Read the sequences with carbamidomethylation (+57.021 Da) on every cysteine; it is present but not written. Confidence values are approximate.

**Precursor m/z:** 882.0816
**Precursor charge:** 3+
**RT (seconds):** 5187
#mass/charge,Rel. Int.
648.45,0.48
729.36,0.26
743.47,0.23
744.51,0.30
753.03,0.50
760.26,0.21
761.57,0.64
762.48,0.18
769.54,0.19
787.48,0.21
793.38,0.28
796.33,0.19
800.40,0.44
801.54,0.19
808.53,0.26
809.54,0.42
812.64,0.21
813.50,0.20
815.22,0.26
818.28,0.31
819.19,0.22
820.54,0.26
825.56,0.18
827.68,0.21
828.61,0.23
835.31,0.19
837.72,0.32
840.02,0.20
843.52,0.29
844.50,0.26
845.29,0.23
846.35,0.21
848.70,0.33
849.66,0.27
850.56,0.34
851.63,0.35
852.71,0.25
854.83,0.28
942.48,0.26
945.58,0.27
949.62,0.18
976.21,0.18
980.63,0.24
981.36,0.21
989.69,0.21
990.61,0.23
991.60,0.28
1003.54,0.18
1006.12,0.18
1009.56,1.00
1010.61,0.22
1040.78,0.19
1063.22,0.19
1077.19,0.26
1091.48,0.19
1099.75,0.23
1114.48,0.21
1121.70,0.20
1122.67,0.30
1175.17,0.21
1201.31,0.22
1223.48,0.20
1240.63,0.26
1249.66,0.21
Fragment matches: 648.45 y6, 761.57 y7 +L, 1009.56 y9 +M(ox)T, 1122.67 y10 +L, 848.70 y22^3, 729.36 b6, 843.52 b7 +N, 1003.54 b8 +C, 818.28 b14^2, 942.48 b16^2 +M(ox)T, 1249.66 b22^2, 743.47 y7-H2O, 744.51 y7-NH3, 991.60 y9-H2O, 753.03 b13-H2O^2, 809.54 b14-H2O^2, 762.48 y7+i, 1010.61 y9+i
Rank 1: TFHETLNCCGSNTLM(ox)TLTTSVLK
ID confidence: fairly high, 90%
Elemental formula: C110H182N30O39S3 | Calculated monoisotopic mass: 2643.2343 Da | Precursor error: -4.3 ppm | Matched intensity: 37% | Backbone bonds with an ion: 9 of 22 | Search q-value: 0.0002 | Measured neutral mass: 2643.223 Da

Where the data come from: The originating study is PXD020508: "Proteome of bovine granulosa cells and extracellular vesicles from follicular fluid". The sample originates from Bos taurus. The sample: material: follicular fluid extracellular vesicles; setting: small antral follicles 3-6 mm; extract: SDS-PAGE 10 bands, in-gel trypsin digest. Peptides were produced with trypsin as the protease. The instrument used was LTQ Orbitrap Velos. Expect fragment mass errors of up to 0.5 m/z.